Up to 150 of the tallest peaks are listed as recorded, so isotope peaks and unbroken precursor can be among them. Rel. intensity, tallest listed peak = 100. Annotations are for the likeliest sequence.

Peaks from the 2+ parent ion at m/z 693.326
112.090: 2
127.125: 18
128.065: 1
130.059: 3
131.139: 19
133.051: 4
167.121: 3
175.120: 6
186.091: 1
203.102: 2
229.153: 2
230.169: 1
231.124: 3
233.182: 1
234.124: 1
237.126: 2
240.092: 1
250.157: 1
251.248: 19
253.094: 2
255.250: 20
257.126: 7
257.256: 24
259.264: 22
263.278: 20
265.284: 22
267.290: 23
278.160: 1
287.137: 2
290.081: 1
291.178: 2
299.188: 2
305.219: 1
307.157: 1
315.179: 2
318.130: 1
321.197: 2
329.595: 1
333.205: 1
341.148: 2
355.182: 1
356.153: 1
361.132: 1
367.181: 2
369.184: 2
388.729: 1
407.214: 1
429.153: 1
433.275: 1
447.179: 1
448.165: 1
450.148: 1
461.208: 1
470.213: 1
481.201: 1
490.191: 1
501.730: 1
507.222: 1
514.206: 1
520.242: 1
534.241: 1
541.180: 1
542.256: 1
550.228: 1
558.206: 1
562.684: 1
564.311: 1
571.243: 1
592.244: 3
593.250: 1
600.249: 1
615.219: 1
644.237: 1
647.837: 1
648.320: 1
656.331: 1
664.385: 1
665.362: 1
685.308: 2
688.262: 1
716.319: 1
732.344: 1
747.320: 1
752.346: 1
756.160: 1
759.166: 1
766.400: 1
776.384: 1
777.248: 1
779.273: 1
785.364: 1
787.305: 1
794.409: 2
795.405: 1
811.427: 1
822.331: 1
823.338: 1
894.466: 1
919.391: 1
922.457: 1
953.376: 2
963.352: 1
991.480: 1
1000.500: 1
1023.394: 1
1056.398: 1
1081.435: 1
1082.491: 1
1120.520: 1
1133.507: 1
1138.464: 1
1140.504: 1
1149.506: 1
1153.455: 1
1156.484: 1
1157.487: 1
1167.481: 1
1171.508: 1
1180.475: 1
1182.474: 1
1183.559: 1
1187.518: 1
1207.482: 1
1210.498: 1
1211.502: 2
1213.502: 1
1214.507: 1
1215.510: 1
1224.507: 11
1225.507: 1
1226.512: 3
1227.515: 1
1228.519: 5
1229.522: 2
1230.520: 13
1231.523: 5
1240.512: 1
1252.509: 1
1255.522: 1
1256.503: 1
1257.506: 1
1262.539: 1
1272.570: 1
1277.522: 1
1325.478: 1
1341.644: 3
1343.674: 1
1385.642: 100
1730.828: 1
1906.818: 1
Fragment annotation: 175.120 -> y1; 592.244 -> y4; 822.331 -> y6; 953.376 -> y7; 433.275 -> b1; 564.311 -> b2; 665.362 -> b3; 794.409 -> b4; 922.457 -> b5; 1082.491 -> b6; 287.137 -> y2-NH3; 648.320 -> b3-NH3; 776.384 -> b4-H2O; 766.400 -> a4; 894.466 -> a5; 1385.642 -> prec; 127.125 -> tag reporter; 131.139 -> tag reporter; 593.250 -> y4 13C; 795.405 -> b4 13C; 823.338 -> y6 13C
Best match: [TMTpro]-QMTEQC[Carbamidomethyl]ER
Probability correct: 0.90
Mods: a TMTpro tag on the N-terminus and carbamidomethylation on C6; Elemental formula: C48[13C]7H93N15[15N]2O20S2; Matched intensity: 37%

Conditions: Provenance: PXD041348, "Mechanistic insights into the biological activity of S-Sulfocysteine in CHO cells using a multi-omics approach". The sample material stems from Cricetulus griseus. Sample details: run type: fraction series; strain: CHO-K1 GS; material: cells; extract: tryptic peptides, high pH reversed-phase fraction; fraction: fraction 1. The proteins were cleaved with trypsin. Instrument of acquisition: timsTOF Pro.